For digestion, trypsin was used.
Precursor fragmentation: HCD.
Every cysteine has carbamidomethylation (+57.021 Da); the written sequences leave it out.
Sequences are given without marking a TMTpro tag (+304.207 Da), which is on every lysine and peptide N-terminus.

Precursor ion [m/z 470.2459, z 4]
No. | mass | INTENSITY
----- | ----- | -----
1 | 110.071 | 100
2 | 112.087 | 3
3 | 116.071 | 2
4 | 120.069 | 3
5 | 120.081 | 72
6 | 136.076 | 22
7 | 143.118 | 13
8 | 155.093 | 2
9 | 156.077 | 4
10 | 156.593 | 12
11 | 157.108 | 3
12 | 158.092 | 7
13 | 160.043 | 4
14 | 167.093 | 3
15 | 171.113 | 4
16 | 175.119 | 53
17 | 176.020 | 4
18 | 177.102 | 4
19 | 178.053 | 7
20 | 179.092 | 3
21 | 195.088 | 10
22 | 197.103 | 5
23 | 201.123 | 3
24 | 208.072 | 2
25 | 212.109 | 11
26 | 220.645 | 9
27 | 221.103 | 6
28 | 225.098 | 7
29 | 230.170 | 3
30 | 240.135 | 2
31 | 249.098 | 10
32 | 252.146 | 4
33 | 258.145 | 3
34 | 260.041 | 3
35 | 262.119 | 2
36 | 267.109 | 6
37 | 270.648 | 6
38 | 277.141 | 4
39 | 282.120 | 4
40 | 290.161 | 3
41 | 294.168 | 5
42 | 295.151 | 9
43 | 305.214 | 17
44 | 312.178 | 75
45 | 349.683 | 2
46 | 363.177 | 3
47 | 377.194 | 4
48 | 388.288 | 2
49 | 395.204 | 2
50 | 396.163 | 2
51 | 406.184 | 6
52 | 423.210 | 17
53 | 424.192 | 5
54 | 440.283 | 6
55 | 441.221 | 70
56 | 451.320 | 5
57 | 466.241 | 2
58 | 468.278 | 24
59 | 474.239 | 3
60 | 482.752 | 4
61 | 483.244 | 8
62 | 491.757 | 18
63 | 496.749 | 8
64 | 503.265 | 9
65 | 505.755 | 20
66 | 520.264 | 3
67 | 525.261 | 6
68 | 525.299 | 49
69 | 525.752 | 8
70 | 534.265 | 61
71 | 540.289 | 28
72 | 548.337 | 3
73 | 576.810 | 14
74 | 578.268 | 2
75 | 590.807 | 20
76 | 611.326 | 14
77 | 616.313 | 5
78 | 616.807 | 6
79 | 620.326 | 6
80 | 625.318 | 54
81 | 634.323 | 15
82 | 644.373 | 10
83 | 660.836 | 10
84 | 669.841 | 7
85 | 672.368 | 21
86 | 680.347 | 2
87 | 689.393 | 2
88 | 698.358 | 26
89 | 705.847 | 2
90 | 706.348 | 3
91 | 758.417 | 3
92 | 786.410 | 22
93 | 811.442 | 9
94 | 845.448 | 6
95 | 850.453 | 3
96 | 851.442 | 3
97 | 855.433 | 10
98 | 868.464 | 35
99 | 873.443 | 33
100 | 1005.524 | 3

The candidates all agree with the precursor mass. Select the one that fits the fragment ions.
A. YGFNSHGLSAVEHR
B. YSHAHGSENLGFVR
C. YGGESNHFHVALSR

A (YGFNSHGLSAVEHR).

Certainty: very strong, 99%
Fragment ions: 110.071: imm. H, 112.087: imm. R-NH3, 120.081: imm. F, 136.076: imm. Y, 143.118: GL-CO internal, 156.593: y2++, 157.108: y1-H2O, 158.092: y1-NH3, 167.093: HG-CO internal, 171.113: GL internal, 175.119: y1, 195.088: HG internal, 197.103: SH-CO internal, 201.123: LS internal, 212.109: y3-H2O++, 225.098: SH internal, 240.135: GLS-H2O internal, 249.098: EH-H2O internal, 258.145: GLS internal, 262.119: FN internal, 267.109: EH internal, 270.648: y4++, 282.120: SHG internal, 290.161: y8+++, 294.168: y2-H2O, 295.151: y2-NH3, 305.214: tag ion, 312.178: y2, 349.683: y6++, 395.204: SHGL internal, 396.163: NSHG internal, 423.210: y3-H2O, 424.192: y3-NH3, 440.283: a1, 441.221: y3, 468.278: b1, 496.749: b6-H2O++, 503.265: y9++, 505.755: b6++, 525.261: b7-H2O++, 525.299: b2, 525.752: b7-NH3++, 534.265: b7++, 540.289: y4, 590.807: b8++, 611.326: y5, 625.318: b9-H2O++, 634.323: b9++, 644.373: a3, 660.836: b10-H2O++, 669.841: b10++, 672.368: b3, 680.347: y6-H2O, 698.358: y6, 705.847: y13++, 706.348: y13++ isotope, 758.417: a4, 786.410: b4, 811.442: y7, 845.448: a5, 850.453: y8-H2O, 851.442: y8-NH3, 855.433: b5-H2O, 868.464: y8, 873.443: b5, 1005.524: y9